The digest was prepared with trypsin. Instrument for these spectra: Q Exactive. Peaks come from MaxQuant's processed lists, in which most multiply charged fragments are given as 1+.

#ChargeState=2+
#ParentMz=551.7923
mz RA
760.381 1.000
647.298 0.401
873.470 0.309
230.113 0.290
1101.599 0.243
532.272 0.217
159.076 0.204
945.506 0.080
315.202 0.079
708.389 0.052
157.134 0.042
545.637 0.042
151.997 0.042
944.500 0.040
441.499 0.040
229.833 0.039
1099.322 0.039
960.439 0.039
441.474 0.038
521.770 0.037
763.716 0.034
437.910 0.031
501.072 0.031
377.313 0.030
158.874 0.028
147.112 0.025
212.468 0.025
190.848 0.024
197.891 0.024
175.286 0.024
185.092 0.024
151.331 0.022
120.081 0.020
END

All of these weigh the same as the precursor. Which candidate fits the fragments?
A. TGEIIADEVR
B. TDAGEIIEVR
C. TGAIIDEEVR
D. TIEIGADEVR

The answer is C. Matched b and y ion counts: 2 for A, 1 for B, 7 for C and 0 for D.

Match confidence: 0.99
Fragment ions:
m/z 532.272: y4
m/z 647.298: y5
m/z 760.381: y6
m/z 873.470: y7
m/z 944.500: y8
m/z 159.076: b2
m/z 230.113: b3